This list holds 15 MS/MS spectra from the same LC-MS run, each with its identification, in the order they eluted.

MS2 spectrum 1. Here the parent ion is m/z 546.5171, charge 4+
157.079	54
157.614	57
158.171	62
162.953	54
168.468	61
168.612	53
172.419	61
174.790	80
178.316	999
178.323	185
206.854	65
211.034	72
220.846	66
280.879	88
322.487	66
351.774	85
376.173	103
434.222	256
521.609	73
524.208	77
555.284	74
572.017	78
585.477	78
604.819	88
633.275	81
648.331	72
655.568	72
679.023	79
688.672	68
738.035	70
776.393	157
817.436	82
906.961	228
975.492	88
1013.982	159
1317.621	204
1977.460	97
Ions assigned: {"z5": 633.275, "z11": 1317.621, "z15++": 906.961, "z16++": 975.492, "c7++": 434.222, "c9++": 555.284, "c10++": 604.819, "c11++": 648.331, "c13++": 776.393}
Suggested sequence: C(+57.02)GHRPNKEIVSQQEMVDR, 0.90
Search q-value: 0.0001
Stretches of unproven order: C1-G2, R4-K7, E8-I9, E14-R18

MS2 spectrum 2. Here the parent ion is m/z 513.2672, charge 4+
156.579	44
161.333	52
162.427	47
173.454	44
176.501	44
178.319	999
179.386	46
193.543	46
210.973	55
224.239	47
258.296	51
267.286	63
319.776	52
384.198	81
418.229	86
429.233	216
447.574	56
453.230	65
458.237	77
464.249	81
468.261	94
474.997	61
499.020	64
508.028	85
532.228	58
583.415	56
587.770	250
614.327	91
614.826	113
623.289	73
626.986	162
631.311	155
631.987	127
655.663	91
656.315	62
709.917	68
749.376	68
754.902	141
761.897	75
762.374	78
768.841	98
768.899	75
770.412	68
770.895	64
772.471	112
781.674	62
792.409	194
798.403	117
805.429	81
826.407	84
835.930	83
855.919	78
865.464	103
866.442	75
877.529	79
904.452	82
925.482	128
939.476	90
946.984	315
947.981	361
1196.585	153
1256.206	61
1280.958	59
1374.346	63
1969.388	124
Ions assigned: {"y4": 458.237, "y17+++": 631.987, "z11++": 587.770, "z12++": 623.289, "z15++": 792.409, "z17++": 939.476, "c4": 468.261, "c8": 877.529, "c14++": 754.902, "c15++": 805.429, "c18++": 946.984}
Suggested sequence: VGFFKPIAQPHPGDTGPER, 0.90
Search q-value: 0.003
Stretches of unproven order: V1-G2, K5-I7, Q9-D14, G16-E18

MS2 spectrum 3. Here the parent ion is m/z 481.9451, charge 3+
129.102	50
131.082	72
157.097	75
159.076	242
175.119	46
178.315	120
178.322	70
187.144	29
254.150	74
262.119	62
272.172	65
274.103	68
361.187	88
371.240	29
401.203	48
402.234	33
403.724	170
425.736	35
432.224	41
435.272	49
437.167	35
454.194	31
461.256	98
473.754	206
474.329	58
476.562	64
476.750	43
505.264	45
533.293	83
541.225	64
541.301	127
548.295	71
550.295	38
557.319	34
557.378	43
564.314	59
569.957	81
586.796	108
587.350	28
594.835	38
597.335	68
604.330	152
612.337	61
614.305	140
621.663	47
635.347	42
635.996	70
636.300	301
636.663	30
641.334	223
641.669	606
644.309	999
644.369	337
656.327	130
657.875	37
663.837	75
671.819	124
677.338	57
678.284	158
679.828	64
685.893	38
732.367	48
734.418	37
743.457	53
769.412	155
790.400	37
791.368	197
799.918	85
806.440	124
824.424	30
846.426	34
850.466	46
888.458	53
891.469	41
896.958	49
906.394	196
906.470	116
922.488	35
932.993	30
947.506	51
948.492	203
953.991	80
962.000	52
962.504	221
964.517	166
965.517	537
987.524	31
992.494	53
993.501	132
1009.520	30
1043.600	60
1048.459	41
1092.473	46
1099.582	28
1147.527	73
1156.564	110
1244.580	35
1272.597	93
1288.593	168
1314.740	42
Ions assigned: {"y4": 474.329, "y10++": 594.835, "y11++": 644.369, "z5": 557.378, "z6": 743.457, "z9": 1043.600, "z12++": 685.893, "b2": 157.097, "c4": 402.234, "c6": 587.350, "c8": 888.458, "c9": 987.524, "c12": 1314.740, "c12++": 657.875, "y6-H2O++": 371.240, "b9-H2O++": 476.750, "b10-H2O++": 533.293, "a2": 129.102}
Suggested sequence: GVVEKGDWVILTK, 0.90
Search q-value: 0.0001
Stretches of unproven order: K5-G6, I10-T12
Probable second peptide in the scan: SADYSHLDWVPR/3 at m/z 482.57, with b2 159.076, y1 175.119, y2 272.172, b3 274.103, b4 437.167, y4 557.319, y7 922.488, y8 1009.520

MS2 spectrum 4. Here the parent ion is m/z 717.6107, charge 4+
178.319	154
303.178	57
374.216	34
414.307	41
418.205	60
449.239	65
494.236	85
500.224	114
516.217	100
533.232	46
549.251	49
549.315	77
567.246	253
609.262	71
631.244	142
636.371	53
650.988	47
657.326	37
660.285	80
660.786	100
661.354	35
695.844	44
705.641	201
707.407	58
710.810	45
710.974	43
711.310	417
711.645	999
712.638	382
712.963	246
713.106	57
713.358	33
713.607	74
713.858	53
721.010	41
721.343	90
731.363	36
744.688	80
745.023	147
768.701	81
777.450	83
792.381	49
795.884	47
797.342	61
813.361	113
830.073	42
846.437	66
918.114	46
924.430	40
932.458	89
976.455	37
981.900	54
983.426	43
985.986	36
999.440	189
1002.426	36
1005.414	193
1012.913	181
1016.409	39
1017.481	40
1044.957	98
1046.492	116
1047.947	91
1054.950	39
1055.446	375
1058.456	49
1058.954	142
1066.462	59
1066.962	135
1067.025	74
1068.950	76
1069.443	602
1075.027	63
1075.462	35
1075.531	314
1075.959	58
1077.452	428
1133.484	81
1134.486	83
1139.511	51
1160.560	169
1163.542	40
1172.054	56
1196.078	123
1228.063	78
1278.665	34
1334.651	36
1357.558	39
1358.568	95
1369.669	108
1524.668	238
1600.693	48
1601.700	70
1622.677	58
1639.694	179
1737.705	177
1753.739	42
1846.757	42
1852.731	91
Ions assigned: {"y6": 636.371, "y7": 707.407, "y19++": 976.455, "z5": 549.315, "z16++": 795.884, "z20++": 1046.492, "z22++": 1163.542, "z23++": 1228.063, "z26+++": 918.114, "b12++": 695.844, "b13++": 731.363, "b20+++": 721.010, "b21+++": 744.688, "c4": 414.307, "c7": 777.450, "c11": 1278.665, "c15++": 846.437, "c17++": 932.458, "c22++": 1160.560, "c23++": 1196.078, "c26++": 1369.669, "parent-H2O++++": 713.106, "parent-NH3++++": 713.358, "parent-NH3++++ isotope": 713.607, "parent-NH3++++ 2nd isotope": 713.858, "b20+++ isotope": 721.343, "b21+++ isotope": 745.023}
Suggested sequence: VLLAEAYRESEEARGDGDAQAAAIYAK, 0.90
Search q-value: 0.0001
Stretches of unproven order: L2-A4, A6-Y7, E9-E11, R14-G15, D16-G17, D18-Q20, I24-A26

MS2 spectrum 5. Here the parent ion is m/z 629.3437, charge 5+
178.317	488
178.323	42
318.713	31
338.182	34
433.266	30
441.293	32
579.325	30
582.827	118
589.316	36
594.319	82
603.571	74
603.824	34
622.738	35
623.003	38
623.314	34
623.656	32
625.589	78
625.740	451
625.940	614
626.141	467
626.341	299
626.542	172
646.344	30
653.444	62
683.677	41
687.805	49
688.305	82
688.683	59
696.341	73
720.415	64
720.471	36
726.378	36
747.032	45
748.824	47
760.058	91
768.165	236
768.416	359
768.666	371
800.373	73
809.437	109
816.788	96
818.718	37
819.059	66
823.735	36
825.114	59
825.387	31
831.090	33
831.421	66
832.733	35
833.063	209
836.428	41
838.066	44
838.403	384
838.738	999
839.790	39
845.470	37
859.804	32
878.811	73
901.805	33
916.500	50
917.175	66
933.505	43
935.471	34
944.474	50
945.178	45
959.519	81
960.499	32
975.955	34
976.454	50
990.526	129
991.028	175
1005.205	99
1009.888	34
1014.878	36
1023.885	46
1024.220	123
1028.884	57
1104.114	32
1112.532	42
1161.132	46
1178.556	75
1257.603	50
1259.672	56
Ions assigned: {"y14++": 809.437, "y18+++": 688.683, "y19+++": 726.378, "y20+++": 760.058, "y23+++": 836.428, "z6": 696.341, "z10++": 582.827, "z23+++": 831.090, "z25+++": 901.805, "z28+++": 1023.885, "b6++": 318.713, "b9++": 433.266, "b22+++": 768.416, "c4": 441.293, "c6": 653.444, "c18++": 933.505, "c19++": 990.526, "c23+++": 816.788, "c24+++": 859.804, "c25+++": 878.811, "c26+++": 916.500, "c27+++": 959.519, "c28+++": 1005.205, "parent-H2O^5": 625.740, "parent-NH3^5": 625.940, "parent-NH3^5 isotope": 626.141, "parent-NH3^5 2nd isotope": 626.341, "parent-NH3^5 3rd isotope": 626.542, "z23+++ isotope": 831.421, "c19++ isotope": 991.028, "z28+++ isotope": 1024.220}
Suggested sequence: GRPILVGTATIETSEHVSNLLNKEGIEHK, 0.95
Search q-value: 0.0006
Stretches of unproven order: R2-I4, L5-V6, G7-A9, E12-E15, H16-S18, L20-N22

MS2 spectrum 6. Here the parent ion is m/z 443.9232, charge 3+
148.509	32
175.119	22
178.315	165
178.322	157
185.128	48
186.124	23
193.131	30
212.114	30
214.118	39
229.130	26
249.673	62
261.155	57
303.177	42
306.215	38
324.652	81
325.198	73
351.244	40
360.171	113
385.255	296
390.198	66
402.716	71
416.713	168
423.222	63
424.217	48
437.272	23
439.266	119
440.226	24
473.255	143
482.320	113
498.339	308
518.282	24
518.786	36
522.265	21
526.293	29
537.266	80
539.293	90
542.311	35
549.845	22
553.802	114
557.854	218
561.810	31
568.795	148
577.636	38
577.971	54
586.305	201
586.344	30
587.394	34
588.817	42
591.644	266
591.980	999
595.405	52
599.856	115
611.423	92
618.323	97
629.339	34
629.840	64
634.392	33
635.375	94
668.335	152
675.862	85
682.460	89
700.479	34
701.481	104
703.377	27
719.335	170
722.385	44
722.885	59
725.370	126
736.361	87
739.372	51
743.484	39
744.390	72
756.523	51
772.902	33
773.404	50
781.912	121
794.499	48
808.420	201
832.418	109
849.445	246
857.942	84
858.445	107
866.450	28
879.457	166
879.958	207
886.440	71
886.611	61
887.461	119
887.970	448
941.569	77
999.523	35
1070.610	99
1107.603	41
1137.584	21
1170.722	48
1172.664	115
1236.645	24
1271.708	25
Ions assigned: {"y1": 175.119, "y3": 385.255, "y3++": 193.131, "y4": 498.339, "y4++": 249.673, "y5": 611.423, "y5++": 306.215, "y6": 682.460, "z4": 482.320, "z5": 595.405, "z7": 794.499, "z8": 941.569, "z9": 1070.610, "z10++": 599.856, "b5++": 324.652, "b6": 719.335, "b6++": 360.171, "b7": 832.418, "b7++": 416.713, "b8++": 473.255, "c2": 261.155, "c3": 390.198, "c4": 537.266, "c6": 736.361, "c7": 849.445, "c10": 1172.664}
Suggested sequence: DKEFQAILPLR, 0.99
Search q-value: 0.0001
Stretches of unproven order: P9-L10

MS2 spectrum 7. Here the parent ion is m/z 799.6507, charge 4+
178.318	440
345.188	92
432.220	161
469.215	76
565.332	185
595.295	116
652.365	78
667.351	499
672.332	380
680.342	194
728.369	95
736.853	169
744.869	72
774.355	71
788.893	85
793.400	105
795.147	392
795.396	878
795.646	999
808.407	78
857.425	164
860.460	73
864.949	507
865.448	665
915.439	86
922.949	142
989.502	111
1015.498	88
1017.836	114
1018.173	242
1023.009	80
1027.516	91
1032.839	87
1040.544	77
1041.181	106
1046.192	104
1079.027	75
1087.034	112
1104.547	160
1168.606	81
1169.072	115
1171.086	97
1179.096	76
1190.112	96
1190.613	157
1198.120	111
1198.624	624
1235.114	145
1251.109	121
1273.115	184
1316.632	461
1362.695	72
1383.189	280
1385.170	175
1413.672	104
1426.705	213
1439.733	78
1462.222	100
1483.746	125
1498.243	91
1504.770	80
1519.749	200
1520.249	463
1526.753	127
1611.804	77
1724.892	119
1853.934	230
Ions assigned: {"y13++": 680.342, "y14++": 744.869, "y17++": 922.949, "y19++": 1023.009, "y20++": 1087.034, "y22++": 1179.096, "z5": 565.332, "z6": 652.365, "z8": 860.460, "z9": 989.502, "z11++": 595.295, "z13++": 672.332, "z14++": 736.853, "z15++": 793.400, "z16++": 857.425, "z20++": 1079.027, "z22++": 1171.086, "z23++": 1235.114, "z26++": 1383.189, "z27++": 1426.705, "z28++": 1462.222, "z29+++": 1017.836, "c3": 345.188, "c4": 432.220, "c7": 728.369, "c10": 1040.544, "c11": 1168.606, "c14": 1483.746, "c15": 1611.804, "c16": 1724.892, "c17": 1853.934, "c24++": 1273.115, "c25++": 1316.632, "c26++": 1385.170, "c27++": 1413.672, "c29++": 1519.749, "parent-H2O++++": 795.147, "parent-NH3++++": 795.396, "parent-NH3++++ isotope": 795.646, "z29+++ isotope": 1018.173, "c29++ isotope": 1520.249}
Suggested sequence: QQASAPQQAIQTVDQLEGPEAEAHSHGVLR, 0.99
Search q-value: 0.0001
Stretches of unproven order: A5-Q7, A9-I10, T12-V13, G18-P19, E20-A21, A23-H24, V28-L29

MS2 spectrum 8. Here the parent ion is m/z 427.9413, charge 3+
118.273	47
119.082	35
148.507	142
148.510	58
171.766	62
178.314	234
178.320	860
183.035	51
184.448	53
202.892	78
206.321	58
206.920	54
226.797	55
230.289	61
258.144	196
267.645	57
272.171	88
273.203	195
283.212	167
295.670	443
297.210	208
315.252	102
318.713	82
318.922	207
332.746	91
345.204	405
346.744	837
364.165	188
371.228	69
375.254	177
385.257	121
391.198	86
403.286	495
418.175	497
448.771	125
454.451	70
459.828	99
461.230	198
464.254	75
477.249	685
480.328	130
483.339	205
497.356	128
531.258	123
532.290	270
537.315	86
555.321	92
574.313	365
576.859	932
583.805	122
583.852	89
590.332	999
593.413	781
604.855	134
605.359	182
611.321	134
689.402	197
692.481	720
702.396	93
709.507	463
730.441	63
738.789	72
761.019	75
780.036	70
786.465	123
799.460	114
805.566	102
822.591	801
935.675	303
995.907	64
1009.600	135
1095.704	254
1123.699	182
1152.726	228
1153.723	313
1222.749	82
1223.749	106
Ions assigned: {"y3": 364.165, "y4": 477.249, "y5": 590.332, "y5++": 295.670, "y6": 689.402, "y6++": 345.204, "z4": 461.230, "z5": 574.313, "z7": 786.465, "b4": 480.328, "b5": 593.413, "b5++": 297.210, "b6": 692.481, "b6++": 346.744, "b7": 805.566, "b7++": 403.286, "b8++": 459.828, "c4": 497.356, "c6": 709.507, "c7": 822.591, "c8": 935.675, "c9": 1095.704, "c10": 1152.726, "c10 isotope": 1153.723}
Suggested sequence: LRPLLVLLC(+57.02)GK, 0.99
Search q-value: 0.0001
Stretches of unproven order: L1-L4

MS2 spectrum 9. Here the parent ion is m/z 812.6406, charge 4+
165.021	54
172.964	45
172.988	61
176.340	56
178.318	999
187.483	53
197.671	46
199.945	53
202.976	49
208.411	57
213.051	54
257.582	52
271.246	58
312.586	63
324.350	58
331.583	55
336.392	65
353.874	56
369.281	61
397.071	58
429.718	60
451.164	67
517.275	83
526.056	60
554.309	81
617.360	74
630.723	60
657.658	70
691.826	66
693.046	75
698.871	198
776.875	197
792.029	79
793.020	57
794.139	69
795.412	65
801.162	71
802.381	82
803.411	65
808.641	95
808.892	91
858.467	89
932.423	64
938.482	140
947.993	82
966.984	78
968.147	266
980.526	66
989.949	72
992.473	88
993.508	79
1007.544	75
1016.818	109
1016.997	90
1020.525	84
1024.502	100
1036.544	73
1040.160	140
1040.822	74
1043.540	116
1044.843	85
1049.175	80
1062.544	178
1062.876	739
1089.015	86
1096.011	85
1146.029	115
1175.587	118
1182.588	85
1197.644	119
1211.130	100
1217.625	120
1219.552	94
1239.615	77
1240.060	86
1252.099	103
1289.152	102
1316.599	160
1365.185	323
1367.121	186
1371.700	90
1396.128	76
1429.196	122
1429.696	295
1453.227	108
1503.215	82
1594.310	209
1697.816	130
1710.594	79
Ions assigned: {"z13++": 776.875, "z19++": 1096.011, "z24++": 1316.599, "z25++": 1367.121, "c7": 617.360, "c10": 858.467, "c23++": 1146.029, "c25++": 1252.099, "c28++": 1429.196, "c30+++": 1040.160, "c28++ isotope": 1429.696}
Suggested sequence: SLGAIGTGPSAELTDHGDQSYTDLVKPEM(+15.99)NK, 0.90
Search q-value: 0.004
Stretches of unproven order: S1-G6, G8-S10, A11-E12, L13-D18, Q19-D23, L24-V25, K26-E28, M29-N30

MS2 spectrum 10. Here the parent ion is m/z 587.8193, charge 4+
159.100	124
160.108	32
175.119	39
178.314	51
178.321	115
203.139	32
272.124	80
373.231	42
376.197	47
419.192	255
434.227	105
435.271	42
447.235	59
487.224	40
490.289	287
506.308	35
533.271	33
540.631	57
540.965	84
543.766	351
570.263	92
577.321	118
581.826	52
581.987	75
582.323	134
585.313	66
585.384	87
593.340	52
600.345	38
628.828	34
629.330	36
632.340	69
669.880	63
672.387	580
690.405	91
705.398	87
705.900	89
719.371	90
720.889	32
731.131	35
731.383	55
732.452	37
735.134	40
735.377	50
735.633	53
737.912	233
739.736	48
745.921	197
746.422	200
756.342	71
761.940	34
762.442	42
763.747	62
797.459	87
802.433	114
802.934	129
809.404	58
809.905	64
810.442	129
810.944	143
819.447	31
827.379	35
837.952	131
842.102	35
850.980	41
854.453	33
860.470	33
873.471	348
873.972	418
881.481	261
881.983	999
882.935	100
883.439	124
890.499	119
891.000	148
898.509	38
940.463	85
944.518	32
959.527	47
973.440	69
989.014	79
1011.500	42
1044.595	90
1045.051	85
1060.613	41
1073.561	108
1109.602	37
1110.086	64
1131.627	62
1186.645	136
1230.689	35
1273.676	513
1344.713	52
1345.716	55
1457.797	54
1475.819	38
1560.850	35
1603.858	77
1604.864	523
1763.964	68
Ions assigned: {"y16++": 898.509, "z3": 373.231, "z5": 585.384, "z6": 732.452, "z12++": 669.880, "z13++": 705.398, "z14++": 761.940, "z15++": 797.459, "z16++": 890.499, "z19++": 1045.051, "z20+++": 739.736, "c5": 570.263, "c6": 756.342, "c7": 827.379, "c8": 940.463, "c9": 1011.500, "c15++": 809.404, "c16++": 882.935, "c18++": 989.014, "c20++": 1110.086, "z13++ isotope": 705.900, "z14++ isotope": 762.442, "c15++ isotope": 809.905, "c16++ isotope": 883.439, "z16++ isotope": 891.000}
Suggested sequence: DKDGHWALAYTGTIAFIVNKK, 0.90
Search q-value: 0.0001
Stretches of unproven order: D3-H5, Y10-A15, I17-V18, N19-K20
Probable second peptide in the scan: AAEFPVSKPELSALFR/3 at m/z 587.99, with y1 175.119, b3 272.124, b4 419.192, y3 435.271, y4 506.308, y5 593.340, y9 1060.613

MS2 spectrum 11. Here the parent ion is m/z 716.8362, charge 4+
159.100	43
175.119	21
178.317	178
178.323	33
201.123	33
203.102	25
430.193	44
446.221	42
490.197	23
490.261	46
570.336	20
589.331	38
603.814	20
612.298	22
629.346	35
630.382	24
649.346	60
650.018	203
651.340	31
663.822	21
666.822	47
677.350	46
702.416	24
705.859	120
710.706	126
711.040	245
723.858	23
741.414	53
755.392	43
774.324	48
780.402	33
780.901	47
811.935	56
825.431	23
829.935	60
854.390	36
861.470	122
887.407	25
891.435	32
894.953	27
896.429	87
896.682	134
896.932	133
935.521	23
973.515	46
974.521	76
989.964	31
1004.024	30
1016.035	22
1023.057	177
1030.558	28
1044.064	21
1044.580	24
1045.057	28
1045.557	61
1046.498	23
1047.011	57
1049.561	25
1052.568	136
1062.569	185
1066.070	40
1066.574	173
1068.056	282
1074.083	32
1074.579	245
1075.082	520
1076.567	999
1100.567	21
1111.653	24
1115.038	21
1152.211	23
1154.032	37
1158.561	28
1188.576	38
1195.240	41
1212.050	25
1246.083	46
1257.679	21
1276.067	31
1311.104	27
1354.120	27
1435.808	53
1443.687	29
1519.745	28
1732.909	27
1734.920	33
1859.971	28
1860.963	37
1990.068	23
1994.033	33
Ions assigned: {"y1": 175.119, "z1": 159.100, "z15++": 854.390, "z18++": 989.964, "z19++": 1046.498, "z20++": 1115.038, "z21++": 1188.576, "z22++": 1246.083, "c4": 490.197, "c6": 774.324, "c7": 887.407, "c10": 1158.561, "c13": 1443.687, "c21++": 1154.032, "c23++": 1276.067, "c24++": 1354.120}
Suggested sequence: MPEDFHILASTPSC(+57.02)PIAGMFSDERR, 0.90
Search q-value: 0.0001
Stretches of unproven order: M1-E3, L8-S10, T11-S13, C14-S21, D22-E23

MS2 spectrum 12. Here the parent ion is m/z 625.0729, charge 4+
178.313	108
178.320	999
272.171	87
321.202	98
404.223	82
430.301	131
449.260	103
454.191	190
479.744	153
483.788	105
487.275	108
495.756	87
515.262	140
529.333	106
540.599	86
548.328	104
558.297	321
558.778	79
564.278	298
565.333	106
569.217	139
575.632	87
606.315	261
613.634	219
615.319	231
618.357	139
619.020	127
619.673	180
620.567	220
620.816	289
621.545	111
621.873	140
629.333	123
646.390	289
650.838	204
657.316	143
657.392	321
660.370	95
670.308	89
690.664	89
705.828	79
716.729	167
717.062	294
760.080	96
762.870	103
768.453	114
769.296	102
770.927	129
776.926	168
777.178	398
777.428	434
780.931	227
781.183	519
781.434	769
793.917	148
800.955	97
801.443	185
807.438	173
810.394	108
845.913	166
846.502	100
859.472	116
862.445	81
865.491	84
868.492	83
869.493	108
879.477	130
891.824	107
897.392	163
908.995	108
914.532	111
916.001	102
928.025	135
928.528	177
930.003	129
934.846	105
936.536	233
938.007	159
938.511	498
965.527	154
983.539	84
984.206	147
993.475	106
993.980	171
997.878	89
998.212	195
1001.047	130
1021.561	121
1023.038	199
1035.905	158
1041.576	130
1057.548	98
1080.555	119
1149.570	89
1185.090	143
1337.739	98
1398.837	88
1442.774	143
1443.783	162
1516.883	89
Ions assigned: {"y5": 529.333, "y6": 660.370, "y7": 807.438, "y7++": 404.223, "z15++": 801.443, "z16++": 865.491, "z18++": 965.527, "z19++": 1023.038, "z20++": 1080.555, "b15++": 810.394, "b15+++": 540.599, "b16++": 845.913, "b16+++": 564.278, "b19+++": 690.664, "c4": 454.191, "c5": 569.217, "c7": 769.296, "c8": 897.392, "c12++": 670.308, "c13++": 705.828, "c18++": 993.475, "y9-H2O++": 487.275, "parent-H2O++++": 620.567, "parent-NH3++++": 620.816, "c18++ isotope": 993.980}
Suggested sequence: YGTDDEAKKQADALLAFMTPIAK, 0.99
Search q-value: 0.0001
Stretches of unproven order: Y1-T3, E6-A7, K9-D12, P20-K23

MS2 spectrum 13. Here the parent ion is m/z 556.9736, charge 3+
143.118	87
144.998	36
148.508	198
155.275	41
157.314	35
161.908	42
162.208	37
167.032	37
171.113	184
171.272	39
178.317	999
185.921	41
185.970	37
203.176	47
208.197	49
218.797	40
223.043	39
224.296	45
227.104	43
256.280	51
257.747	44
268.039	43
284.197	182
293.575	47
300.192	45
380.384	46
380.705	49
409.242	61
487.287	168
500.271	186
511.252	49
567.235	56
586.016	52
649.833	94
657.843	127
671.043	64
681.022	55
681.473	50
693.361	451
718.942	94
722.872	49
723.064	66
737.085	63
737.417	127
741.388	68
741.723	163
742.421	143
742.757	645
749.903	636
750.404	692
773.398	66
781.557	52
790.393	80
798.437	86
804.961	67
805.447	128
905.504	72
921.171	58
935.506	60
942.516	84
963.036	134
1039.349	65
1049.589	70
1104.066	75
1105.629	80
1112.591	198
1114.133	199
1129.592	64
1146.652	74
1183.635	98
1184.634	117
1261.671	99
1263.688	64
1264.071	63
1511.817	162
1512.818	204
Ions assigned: {"y11++": 657.843, "y12++": 693.361, "y13++": 749.903, "y13+++": 500.271, "z3": 409.242, "z9": 1112.591, "z10": 1183.635, "z11++": 649.833, "z14++": 798.437, "b2": 171.113, "b3": 284.197, "c5": 487.287, "c9": 905.504, "c11": 1146.652, "c12": 1261.671, "c14": 1511.817, "y13-NH3++": 741.388, "z10+H": 1184.634, "a2": 143.118, "y13++ isotope": 750.404, "c14 isotope": 1512.818}
Suggested sequence: GLLADALFSQIDLHR, 0.99
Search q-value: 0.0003
Stretches of unproven order: L7-S9, Q10-I11, L13-H14

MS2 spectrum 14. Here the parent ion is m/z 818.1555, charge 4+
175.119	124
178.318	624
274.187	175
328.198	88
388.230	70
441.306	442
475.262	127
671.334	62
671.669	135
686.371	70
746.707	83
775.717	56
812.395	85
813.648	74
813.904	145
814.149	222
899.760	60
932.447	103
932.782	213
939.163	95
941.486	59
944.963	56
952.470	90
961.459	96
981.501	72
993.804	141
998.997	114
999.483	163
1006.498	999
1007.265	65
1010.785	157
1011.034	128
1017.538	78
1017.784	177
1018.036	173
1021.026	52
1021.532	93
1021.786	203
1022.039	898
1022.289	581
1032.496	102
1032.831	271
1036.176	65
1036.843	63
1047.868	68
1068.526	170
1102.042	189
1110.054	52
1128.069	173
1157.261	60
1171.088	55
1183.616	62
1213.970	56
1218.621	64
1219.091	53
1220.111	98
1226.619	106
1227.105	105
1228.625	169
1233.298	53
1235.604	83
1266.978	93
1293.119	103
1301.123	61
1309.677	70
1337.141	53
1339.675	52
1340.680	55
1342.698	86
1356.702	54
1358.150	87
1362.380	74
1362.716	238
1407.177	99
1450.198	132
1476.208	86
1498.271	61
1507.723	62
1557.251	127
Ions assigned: {"y1": 175.119, "y2": 274.187, "y3": 388.230, "y4": 475.262, "y18++": 952.470, "y21++": 1110.054, "z6": 686.371, "z21++": 1102.042, "z23++": 1219.091, "z27++": 1407.177, "z30+++": 1036.176, "b27+++": 932.447, "b28+++": 961.459, "b30+++": 1032.496, "c10": 1068.526, "c15++": 813.904, "c18++": 941.486, "c19++": 998.997, "c23++": 1171.088, "c25++": 1293.119, "c28++": 1450.198, "parent-H2O++++": 813.648, "b27+++ isotope": 932.782, "b30+++ isotope": 1032.831}
Suggested sequence: FVGHAAAYAYLAMKDAIADSGLSEDQVSNVR, 0.99
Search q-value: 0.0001
Stretches of unproven order: V2-H4, A5-Y8, A9-Y10, L11-M13, K14-D15, A16-A18, S20-S23, E24-D25, Q26-V27

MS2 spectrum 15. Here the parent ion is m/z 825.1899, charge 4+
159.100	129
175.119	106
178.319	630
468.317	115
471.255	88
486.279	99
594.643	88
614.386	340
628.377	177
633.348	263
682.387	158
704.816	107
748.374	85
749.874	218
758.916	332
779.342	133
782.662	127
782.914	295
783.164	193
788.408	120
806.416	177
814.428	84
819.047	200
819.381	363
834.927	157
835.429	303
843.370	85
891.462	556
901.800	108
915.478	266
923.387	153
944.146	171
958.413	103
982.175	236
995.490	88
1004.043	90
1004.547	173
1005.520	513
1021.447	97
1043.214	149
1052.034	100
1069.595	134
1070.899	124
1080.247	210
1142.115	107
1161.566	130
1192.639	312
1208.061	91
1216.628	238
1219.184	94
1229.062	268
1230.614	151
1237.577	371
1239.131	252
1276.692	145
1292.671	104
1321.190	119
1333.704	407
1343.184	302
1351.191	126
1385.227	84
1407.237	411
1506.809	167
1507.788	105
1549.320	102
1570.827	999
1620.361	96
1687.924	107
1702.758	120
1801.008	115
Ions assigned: {"y1": 175.119, "y14++": 814.428, "y16++": 891.462, "y16+++": 594.643, "y24++": 1351.191, "y25+++": 944.146, "y27++": 1507.788, "y27+++": 1005.520, "y28+++": 1043.214, "y28++++": 782.662, "z1": 159.100, "z4": 486.279, "z5": 633.348, "z6": 748.374, "z10": 1161.566, "z13++": 749.874, "z14++": 806.416, "z15++": 834.927, "z18++": 1004.043, "z20++": 1142.115, "z21++": 1192.639, "z24++": 1343.184, "z29+++": 1070.899, "b5": 468.317, "b14++": 758.916, "c6": 614.386, "c9": 915.478, "c12": 1292.671, "c16": 1687.924, "c17": 1801.008, "c20++": 1069.595, "c25++": 1333.704, "c26++": 1407.237, "c28+++": 1004.547, "c29++": 1570.827, "y28++++ isotope": 782.914, "y28++++ 2nd isotope": 783.164, "z15++ isotope": 835.429}
Suggested sequence: AVIALEDADTIYKIPGILHSQGLDDFVVER, 0.99
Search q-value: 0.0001
Stretches of unproven order: A4-L5, D7-D9, I11-Y12, K13-I14, L18-S20, Q21-D24

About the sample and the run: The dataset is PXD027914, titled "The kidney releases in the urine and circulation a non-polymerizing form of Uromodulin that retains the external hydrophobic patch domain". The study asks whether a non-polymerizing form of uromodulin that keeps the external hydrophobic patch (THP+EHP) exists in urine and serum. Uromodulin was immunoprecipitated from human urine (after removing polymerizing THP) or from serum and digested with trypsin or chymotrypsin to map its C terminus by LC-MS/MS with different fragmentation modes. Sample details: organism: Homo sapiens; method: Orbitrap Fusion Lumos, trypsin digest, EThcD. The protease here was trypsin. MS/MS fragmentation: EThcD.